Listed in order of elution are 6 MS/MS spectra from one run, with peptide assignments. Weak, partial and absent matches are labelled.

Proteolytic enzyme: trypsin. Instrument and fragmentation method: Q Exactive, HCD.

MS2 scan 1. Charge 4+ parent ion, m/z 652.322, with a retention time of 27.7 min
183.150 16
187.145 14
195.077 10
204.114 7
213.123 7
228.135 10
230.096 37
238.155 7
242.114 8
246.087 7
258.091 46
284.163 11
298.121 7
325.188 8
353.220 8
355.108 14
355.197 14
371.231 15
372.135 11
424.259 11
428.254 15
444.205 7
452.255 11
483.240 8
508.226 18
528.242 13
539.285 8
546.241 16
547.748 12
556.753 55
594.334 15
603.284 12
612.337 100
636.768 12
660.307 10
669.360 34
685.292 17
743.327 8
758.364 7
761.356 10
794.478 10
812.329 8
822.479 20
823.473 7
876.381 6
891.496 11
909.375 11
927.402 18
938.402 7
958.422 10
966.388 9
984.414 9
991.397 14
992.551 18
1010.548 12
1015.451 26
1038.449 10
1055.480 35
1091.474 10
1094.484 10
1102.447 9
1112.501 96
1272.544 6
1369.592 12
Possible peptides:
- KLEPSGPISTINPC(+57.02)PPC(+57.02)K(+57.02)EC(+57.02)HK 60%
- KLEPSGPISTINPC(+57.02)PPC(+57.02)KE(+57.02)C(+57.02)HK 10%
The peaks do not settle the modification site.
Annotation, assuming the first: b6 (612.337), y8 (1112.501), y8++ (556.753), internal PC(+57.02) (258.091), internal PC(+57.02)-CO (230.096), y7 (1015.451), b8 (822.479), y7++ (508.226), b10-H2O (992.551), y10++ (685.292), b3 (371.231), b6-H2O (594.334), b7++ (355.197), b10 (1010.548), y9++ (636.768), y10 (1369.592), y8-H2O++ (547.748), internal NPC(+57.02) (372.135), b9-H2O (891.496), internal PSGPI (452.255), internal IN (228.135), y8-H2O (1094.484), a8 (794.478), b3-H2O (353.220), internal INP (325.188), internal PSGPIS (539.285), internal PSG (242.114), y5 (758.364), y3 (444.205), y9 (1272.544)

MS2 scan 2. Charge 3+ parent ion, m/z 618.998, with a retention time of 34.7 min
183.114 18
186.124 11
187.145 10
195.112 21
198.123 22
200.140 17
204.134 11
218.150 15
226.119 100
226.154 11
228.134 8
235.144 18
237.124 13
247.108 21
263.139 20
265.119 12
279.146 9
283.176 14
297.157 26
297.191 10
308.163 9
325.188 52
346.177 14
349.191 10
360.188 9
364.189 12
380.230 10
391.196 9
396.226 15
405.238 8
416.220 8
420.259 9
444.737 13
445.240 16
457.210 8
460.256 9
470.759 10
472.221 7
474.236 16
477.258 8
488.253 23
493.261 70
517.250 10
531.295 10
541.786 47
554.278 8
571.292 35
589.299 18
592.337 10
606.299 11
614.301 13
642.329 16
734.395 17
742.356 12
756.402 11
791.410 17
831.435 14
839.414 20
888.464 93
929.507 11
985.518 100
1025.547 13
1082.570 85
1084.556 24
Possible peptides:
- APQVYTIPPPK(+57.02)EQMAK 70%
Annotation: internal PQ (226.119), y8 (985.518), y7 (888.464), y9 (1082.570), y8++ (493.261), internal PQV (325.188), y9++ (541.786), b3 (297.157), internal PQVY (488.253), internal PQ-CO (198.123), internal YT-H2O (247.108), internal PP (195.112), internal VY (263.139), internal PQVYT (589.299), internal VY-CO (235.144), y6 (791.410), y2-H2O (200.140), b6-H2O (642.329), y2 (218.150), b4 (396.226), internal PK(+57.02) (283.176), internal VYT-H2O (346.177), y7++ (444.737), internal YT-CO (237.124), internal YT (265.119), internal VYT (364.189), internal PK(+57.02)EQMA (742.356), y5 (606.299), b7-NH3 (756.402), internal PPK(+57.02) (380.230), y3 (349.191), internal QVY (391.196), b3-H2O (279.146), internal QV (228.134)

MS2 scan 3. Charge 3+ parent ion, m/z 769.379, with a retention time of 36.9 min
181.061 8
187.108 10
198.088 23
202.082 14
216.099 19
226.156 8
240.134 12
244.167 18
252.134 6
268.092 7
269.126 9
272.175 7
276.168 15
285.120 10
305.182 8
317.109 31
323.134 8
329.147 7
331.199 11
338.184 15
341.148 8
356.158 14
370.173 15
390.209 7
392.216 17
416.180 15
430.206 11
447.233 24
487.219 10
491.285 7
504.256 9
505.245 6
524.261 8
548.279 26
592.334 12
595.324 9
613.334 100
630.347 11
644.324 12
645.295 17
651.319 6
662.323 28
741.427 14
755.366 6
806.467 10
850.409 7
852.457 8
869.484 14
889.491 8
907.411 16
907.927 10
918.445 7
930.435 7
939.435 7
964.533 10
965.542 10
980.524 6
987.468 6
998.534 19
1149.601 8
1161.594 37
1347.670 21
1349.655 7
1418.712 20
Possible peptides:
- ASQSVSNDVAWYQ(+0.98)QKPGQSPK 90%
Calculated mass: 2305.0975 Da
Matched intensity: 43%
Cleavages seen: 9 of 20
Annotation: y6 (613.334), y10 (1161.594), internal SND (317.109), y11 (1347.670), y12 (1418.712), y9 (998.534), y2 (244.167), internal PGQS (370.173), internal VSND (416.180), y7 (741.427), y8 (869.484), b4-H2O (356.158), y3 (331.199), b3-H2O (269.126), y6-H2O (595.324), y2-H2O (226.156), y8-NH3 (852.457), internal NDV (329.147), y9-H2O (980.524)

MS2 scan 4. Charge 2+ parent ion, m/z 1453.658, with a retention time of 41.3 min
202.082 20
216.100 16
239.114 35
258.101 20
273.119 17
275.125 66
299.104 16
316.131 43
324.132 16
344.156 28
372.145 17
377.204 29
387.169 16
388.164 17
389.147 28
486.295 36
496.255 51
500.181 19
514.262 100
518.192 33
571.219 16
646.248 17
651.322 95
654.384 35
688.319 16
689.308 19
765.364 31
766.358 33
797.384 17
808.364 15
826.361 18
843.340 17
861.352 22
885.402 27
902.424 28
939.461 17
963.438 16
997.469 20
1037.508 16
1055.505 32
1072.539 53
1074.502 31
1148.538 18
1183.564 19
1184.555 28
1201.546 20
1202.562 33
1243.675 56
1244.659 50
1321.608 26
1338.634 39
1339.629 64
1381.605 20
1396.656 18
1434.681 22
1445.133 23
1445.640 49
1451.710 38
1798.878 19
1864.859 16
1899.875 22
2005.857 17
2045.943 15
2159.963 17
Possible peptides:
- SN(+0.98)WEAGNTFTC(+57.02)SVLHEGLHNHHTEK 80%
Annotation: y4 (514.262), y5 (651.322), internal HH (275.125), y11 iso1 (1339.629), y9 (1072.539), y4-H2O (496.255), prec-NH3++ iso1 (1445.640), internal WE (316.131), y11 (1338.634), y12 (1451.710), internal HT (239.114), b4 (518.192), y9-NH3 (1055.505), y6 (765.364), y3 (377.204), internal AGNT (344.156), y7 (902.424), b3 (389.147), y10-NH3 (1184.555), y7-NH3 (885.402), y11-NH3 (1321.608), prec-NH3++ (1445.133), y12-NH3 (1434.681), y10-H2O (1183.564), b4-H2O (500.181), b6 (646.248), internal GNT (273.119), internal NT (216.100), b5-H2O (571.219), internal HEG (324.132), internal WEA (387.169)

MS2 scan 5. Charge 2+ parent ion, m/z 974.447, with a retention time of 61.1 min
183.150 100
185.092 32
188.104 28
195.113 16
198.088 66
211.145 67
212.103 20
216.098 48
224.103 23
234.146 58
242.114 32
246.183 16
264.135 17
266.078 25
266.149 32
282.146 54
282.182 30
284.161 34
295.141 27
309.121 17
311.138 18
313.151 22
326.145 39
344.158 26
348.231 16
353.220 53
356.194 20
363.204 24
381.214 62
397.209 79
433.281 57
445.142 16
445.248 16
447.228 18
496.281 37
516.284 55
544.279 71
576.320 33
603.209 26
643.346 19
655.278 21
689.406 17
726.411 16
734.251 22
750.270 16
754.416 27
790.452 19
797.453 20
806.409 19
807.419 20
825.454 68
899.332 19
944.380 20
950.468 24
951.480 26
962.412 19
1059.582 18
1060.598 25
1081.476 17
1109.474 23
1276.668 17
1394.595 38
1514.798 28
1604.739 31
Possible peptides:
- NTQPIMDTD(-18.01)GSYFVYSK 35%
- NTQPIMD(-18.01)TDGSYFVYSK 35%
- NTQPIMDT(-18.01)DGSYFVYSK 15%
The peaks do not settle the modification site.
Annotation, assuming the first: y3 (397.209), b2-H2O (198.088), y2 (234.146), b2 (216.098), b3-H2O (326.145), y12 (1394.595), y4 (496.281), y14 (1604.739), a2 (188.104), b3 (344.158), y8 (950.468), internal PIMDTD(-18.01) (655.278), y6 iso1 (807.419), y5 (643.346), y6 (806.409), internal MDTD(-18.01) (445.142)

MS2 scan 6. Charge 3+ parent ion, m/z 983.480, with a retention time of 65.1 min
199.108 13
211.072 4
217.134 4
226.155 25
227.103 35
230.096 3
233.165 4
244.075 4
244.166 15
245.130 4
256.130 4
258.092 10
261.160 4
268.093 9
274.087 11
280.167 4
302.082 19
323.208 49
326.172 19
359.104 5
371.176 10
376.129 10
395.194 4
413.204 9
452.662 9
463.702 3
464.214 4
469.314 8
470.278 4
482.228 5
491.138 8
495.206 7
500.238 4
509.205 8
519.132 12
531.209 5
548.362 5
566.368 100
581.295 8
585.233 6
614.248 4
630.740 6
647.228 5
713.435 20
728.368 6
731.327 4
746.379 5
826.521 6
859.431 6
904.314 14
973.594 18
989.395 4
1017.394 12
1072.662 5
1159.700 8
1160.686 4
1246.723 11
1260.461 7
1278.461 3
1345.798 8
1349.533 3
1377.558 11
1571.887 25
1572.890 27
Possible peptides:
- (+26.02)-DC(+57.02)GC(+57.02)KPC(+57.02)IC(+57.02)TVPEVSSVFIFPPKPK 90%
Calculated mass: 2947.4105 Da
Matched intensity: 84%
Cleavages seen: 18 of 24
Annotation: y5 (566.368), internal PPK (323.208), internal PE (227.103), y14 iso1 (1572.890), y2-H2O (226.155), y14 (1571.887), y6 (713.435), internal VPE (326.172), b2 (302.082), y8 (973.594), y2 (244.166), b7 (904.314), internal PE-CO (199.108), b8 (1017.394), b4 (519.132), y11 (1246.723), b11 (1377.558), a2 (274.087), internal PC(+57.02) (258.092), internal PC(+57.02)I (371.176), b7++ (452.662), internal PEVS (413.204), b8++ (509.205), y12 (1345.798), y4 (469.314), y10 (1159.700), a4 (491.138), b10-H2O (1260.461), y7 (826.521), b10-H2O++ (630.740), b3 (359.104), internal PC(+57.02)IC(+57.02) (531.209), y9 (1072.662), b5 (647.228), internal FI-CO (233.165), internal FP-CO (217.134), internal PEVSS (500.238), internal FPPK (470.278), internal FP (245.130), internal PC(+57.02)IC(+57.02)TV (731.327), internal FI (261.160), b10 (1278.461), internal PC(+57.02)-CO (230.096)